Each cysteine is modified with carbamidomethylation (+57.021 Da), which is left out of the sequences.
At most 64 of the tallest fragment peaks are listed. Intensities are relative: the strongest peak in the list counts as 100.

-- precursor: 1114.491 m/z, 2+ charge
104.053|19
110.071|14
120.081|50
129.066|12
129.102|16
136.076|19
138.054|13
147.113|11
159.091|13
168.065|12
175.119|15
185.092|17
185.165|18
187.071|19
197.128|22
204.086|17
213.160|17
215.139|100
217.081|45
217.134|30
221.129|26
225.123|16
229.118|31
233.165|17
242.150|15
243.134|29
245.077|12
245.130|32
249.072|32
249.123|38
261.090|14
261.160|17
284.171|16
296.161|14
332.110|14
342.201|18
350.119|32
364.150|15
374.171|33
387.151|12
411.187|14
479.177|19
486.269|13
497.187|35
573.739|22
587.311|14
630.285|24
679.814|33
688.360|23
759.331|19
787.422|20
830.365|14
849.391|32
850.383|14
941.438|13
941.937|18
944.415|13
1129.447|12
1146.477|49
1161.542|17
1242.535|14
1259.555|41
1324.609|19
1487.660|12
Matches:
1. LVEEQCANSDLVEMLFTDD - 99%
Modified residues: only the fixed ones | Neutral mass: 2226.967 Da | Order not shown by the fragments: L1-V2, E4-C6, S9-D10, V12-E13, M14-L15
Annotation:
120.081,immonium F
1146.477,b10
1259.555,b11
497.187,y4
374.171,int EML
350.119,y3
249.072,y2
104.053,immonium M
759.331,b6
479.177,y4-H2O
342.201,b3
185.165,a2
213.160,b2
364.150,int FTD
1242.535,b11-NH3
332.110,y3-H2O
830.365,b7
944.415,b8
1487.660,b13
1129.447,b10-NH3
387.151,int EEQ

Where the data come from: Biological source: Dreissena rostriformis bugensis. The sample: material: digestive gland. Digestion: trypsin. What were the spectra measured on? Q Exactive HF-X.